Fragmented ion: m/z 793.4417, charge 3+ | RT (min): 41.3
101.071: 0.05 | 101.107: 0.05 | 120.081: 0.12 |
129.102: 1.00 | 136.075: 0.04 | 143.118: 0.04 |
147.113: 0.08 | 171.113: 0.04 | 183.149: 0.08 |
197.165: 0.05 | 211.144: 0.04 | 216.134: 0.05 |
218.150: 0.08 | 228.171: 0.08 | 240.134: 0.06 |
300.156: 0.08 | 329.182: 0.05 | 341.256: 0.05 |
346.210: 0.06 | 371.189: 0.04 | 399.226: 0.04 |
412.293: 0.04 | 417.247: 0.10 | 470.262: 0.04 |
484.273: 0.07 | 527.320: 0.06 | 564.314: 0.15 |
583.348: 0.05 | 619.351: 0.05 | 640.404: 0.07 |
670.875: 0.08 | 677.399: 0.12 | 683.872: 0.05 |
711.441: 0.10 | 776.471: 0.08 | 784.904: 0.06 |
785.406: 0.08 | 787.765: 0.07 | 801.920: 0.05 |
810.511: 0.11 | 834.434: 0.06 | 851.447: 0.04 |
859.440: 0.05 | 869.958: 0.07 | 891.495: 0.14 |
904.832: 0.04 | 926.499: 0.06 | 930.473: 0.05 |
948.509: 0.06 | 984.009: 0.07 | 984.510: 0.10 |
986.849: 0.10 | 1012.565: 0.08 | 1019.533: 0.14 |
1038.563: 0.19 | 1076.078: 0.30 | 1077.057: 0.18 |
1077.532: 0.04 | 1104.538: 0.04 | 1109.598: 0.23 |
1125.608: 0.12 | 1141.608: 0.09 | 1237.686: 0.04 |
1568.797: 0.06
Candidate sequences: {"KVLADLAVSDEKAFDVIFAQAK": 0.99}
Monoisotopic mass: 2377.2893 Da
Mass error: +5.9 ppm
Share of listed intensity explained: 83%
Bond coverage: 20 of 21
Organism: Akkermansia muciniphila
Neutral mass: 2377.303 Da
Stretches of unproven order: S9-D10
Peak labels: imm(Q) = 101.071, a1 = 101.107, imm(F) = 120.081, y1-H2O = 129.102, int. AV-CO = 143.118, y1 = 147.113, int. AV = 171.113, b2-NH3 = 211.144, y2 = 218.150, b2 = 228.171, int. LAD = 300.156, y3-NH3 = 329.182, b3 = 341.256, y3 = 346.210, int. VLAD = 399.226, b4 = 412.293, y4 = 417.247, b5 = 527.320, y5 = 564.314, y11^2 = 619.351, b6 = 640.404, b13^2 = 670.875, y6 = 677.399, y12^2 = 683.872, b7 = 711.441, y7 = 776.471, y14^2 = 784.904, y14^2 13C = 785.406, precursor-NH3^3 = 787.765, b15^2 = 801.920, b8 = 810.511, y15^2 = 834.434, b16^2 = 851.447, y16^2 = 869.958, y8 = 891.495, y17^2 = 926.499, y18^2 = 984.009, y18^2 13C = 984.510, b10 = 1012.565, y19^2 = 1019.533, y9 = 1038.563, y20^2 = 1076.078, y10 = 1109.598, y21^2 = 1125.608, b11 = 1141.608, y11 = 1237.686, y14 = 1568.797

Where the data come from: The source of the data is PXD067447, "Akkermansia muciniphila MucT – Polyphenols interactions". Organism of origin: Akkermansia muciniphila ATCC BAA-835. Recorded for this sample: strain: MucT (ATCC BAA-835); material: cells; medium: basal medium; treatment: vehicle control; time: 21 h. Digestion enzyme: trypsin. The spectra come from Orbitrap Exploris 480, and fragmentation was by HCD.